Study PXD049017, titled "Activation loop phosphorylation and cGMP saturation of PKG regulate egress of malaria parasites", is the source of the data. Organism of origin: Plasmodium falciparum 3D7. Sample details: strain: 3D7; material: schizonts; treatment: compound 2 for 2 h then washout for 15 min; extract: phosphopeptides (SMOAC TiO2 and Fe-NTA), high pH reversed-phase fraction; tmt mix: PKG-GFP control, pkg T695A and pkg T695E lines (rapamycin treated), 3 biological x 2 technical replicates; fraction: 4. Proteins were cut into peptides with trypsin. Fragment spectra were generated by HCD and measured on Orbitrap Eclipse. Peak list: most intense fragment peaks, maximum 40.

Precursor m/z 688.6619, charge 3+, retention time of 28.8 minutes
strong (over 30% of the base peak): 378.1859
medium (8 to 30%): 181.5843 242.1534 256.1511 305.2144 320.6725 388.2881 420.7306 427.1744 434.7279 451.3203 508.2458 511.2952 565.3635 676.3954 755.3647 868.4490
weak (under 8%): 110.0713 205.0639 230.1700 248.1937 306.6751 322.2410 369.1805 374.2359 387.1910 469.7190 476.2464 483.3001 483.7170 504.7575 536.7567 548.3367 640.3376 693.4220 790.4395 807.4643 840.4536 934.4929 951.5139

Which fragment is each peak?
451.3203 y1, 565.3635 y2, 693.4220 y3, 807.4643 y4, 951.5139 y6, 427.1744 b4++, 483.7170 b5++, 548.3367 y2-NH3, 676.3954 y3-NH3, 790.4395 y4-NH3, 934.4929 y6-NH3, 511.2952 b2-H3PO4, 256.1511 b2-H3PO4++, 640.3376 b3-H3PO4, 320.6725 b3-H3PO4++, 755.3647 b4-H3PO4, 378.1859 b4-H3PO4++, 868.4490 b5-H3PO4, 434.7279 b5-H3PO4++, 508.2458 b6-H3PO4++, 536.7567 b7-H3PO4++, 205.0639 int. M[Oxidation]G, 110.0713 imm. H, 305.2144 tag ion

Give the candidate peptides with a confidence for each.
[TMTpro]-S[Phospho]HEDIM[Oxidation]GSNQNK[TMTpro]
Estimated probability: 99%
Other possibilities: none

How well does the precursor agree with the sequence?
The mass error is -0.1 ppm, as the calculated m/z is 688.6619.